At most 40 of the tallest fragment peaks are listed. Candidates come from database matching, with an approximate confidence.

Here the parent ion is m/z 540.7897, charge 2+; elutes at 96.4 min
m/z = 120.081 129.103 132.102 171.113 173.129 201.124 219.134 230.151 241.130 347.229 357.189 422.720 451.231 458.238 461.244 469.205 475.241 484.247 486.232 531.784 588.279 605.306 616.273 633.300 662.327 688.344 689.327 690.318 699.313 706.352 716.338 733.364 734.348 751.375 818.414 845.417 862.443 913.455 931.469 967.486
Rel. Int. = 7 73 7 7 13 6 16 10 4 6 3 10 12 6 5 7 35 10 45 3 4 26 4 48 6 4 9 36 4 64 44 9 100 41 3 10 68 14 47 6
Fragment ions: [(132.102, "y1"), (219.134, "y2"), (347.229, "y3"), (357.189, "b3"), (486.232, "b4"), (633.300, "b5"), (734.348, "b6"), (862.443, "b7"), (475.241, "b8++"), (201.124, "y2-H2O"), (469.205, "b4-NH3"), (616.273, "b5-NH3"), (716.338, "b6-H2O"), (845.417, "b7-NH3"), (422.720, "b7-H2O++"), (931.469, "b8-H2O"), (458.238, "a4"), (605.306, "a5"), (706.352, "a6"), (531.784, "p-H2O++"), (230.151, "int. TK"), (120.081, "F immonium")]
Candidate: REAEFTKSI
Reliability: firm, 99%
Close rivals: -
Elemental formula: C47H77N13O16 | Monoisotopic mass: 1079.5611 Da | Mass error: +3.4 ppm | Bonds covered: 6 of 8 | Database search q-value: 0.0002 | Protein match: Signal peptidase complex subunit 2 (SPCS2, Q15005) | Organism: Homo sapiens | Neutral mass: 1079.565 Da | Order taken from the database: R1-A3

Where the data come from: Organism of origin: Homo sapiens. Keep in mind that nobody digested this sample with a protease before measuring it. Spectra from Orbitrap Fusion.